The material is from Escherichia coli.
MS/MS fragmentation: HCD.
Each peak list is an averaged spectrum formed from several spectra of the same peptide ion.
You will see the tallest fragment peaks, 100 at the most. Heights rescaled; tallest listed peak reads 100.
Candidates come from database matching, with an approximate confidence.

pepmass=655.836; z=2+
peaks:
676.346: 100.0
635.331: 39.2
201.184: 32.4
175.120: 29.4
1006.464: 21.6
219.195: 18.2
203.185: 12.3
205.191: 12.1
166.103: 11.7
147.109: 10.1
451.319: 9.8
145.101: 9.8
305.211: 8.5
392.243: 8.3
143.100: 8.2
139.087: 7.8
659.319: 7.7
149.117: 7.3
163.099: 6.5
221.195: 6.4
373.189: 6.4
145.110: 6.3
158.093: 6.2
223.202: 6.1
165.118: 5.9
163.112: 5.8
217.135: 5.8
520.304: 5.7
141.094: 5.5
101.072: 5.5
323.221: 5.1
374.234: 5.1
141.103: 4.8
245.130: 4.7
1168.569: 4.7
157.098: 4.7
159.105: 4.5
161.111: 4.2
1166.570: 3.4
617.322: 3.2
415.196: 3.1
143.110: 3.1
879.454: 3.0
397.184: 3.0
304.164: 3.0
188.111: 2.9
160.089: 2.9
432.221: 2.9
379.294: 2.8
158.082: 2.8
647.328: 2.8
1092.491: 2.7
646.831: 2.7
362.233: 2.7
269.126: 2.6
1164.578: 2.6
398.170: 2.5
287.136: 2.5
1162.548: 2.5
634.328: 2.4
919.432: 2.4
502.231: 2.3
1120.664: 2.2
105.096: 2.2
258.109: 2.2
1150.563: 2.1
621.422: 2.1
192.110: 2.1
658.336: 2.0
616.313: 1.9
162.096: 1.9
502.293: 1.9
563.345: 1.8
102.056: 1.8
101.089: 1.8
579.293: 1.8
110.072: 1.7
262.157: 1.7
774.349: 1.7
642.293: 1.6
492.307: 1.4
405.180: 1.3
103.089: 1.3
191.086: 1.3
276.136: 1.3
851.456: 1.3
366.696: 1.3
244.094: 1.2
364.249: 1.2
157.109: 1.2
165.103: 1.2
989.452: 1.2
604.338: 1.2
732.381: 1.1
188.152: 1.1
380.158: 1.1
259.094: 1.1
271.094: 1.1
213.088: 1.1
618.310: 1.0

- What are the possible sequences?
  [iTRAQ8plex]-SQDPFQER
Probability correct: 0.99

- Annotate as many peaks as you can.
  175.120,y1
304.164,y2
432.221,y3
579.293,y4
676.346,y5
919.432,y7
392.243,b1
520.304,b2
635.331,b3
732.381,b4
879.454,b5
157.109,y1-H2O
158.093,y1-NH3
287.136,y2-NH3
415.196,y3-NH3
658.336,y5-H2O
659.319,y5-NH3
774.349,y6-NH3
502.293,b2-H2O
617.322,b3-H2O
618.310,b3-NH3
364.249,a1
492.307,a2
851.456,a5
646.831,precursor-H2O++
647.328,precursor-NH3++
373.189,int PFQ
405.180,int FQE
502.231,int PFQE
101.072,Imm-Q
102.056,Imm-E
305.211,tag ion